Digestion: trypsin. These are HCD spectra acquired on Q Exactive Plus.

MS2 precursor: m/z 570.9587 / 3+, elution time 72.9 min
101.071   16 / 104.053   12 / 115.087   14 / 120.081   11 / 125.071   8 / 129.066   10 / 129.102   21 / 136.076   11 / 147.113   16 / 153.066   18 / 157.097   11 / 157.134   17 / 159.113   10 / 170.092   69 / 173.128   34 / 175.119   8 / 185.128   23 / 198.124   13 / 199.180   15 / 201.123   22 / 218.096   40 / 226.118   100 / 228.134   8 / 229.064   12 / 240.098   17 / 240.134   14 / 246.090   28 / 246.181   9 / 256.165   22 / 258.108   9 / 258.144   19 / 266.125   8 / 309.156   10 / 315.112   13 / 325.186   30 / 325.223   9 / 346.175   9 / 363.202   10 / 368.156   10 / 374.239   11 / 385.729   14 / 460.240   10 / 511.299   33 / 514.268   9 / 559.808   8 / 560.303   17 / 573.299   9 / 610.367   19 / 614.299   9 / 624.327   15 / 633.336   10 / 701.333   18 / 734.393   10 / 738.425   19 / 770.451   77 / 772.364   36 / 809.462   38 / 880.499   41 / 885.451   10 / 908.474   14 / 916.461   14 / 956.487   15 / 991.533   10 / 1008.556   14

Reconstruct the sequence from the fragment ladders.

The 3+ precursor at m/z 570.9587 corresponds to a neutral mass of 1709.854 Da.

y ions, from the C-terminus, starting at water plus a proton (19.018):
y1 147.113: +128.095 = K
y2 246.181: +99.068 = V
y3 374.239: +128.058 = Q
y4 511.299: +137.060 = H
y5 610.367: +99.068 = V
y6 738.425: +128.058 = Q
y7 809.462: +71.037 = A
y8 880.499: +71.037 = A
y9 1008.556: +128.057 = Q
Delta (MH+ - last y): 702.31 = a gap, not read here

Partial sequence: {702.31}QAAQVHQVK.

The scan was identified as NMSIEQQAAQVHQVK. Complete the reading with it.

702.31 = NMSIEQ (calculated 702.301)
Peptide mass: 1709.852 Da (calculated).

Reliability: secure, 99%
Peak assignments:
Imm-Q 101.071
Imm-M 104.053
y1-H2O 129.102
y1 147.113
a2 218.096
b2-NH3 229.064
b2 246.090
y2 246.181
b3-H2O 315.112
y3 374.239
y4 511.299
y10-NH3++ 560.303
y5 610.367
y11-H2O++ 624.327
y11++ 633.336
y6 738.425
y7 809.462
y8 880.499
y9-NH3 991.533
y9 1008.556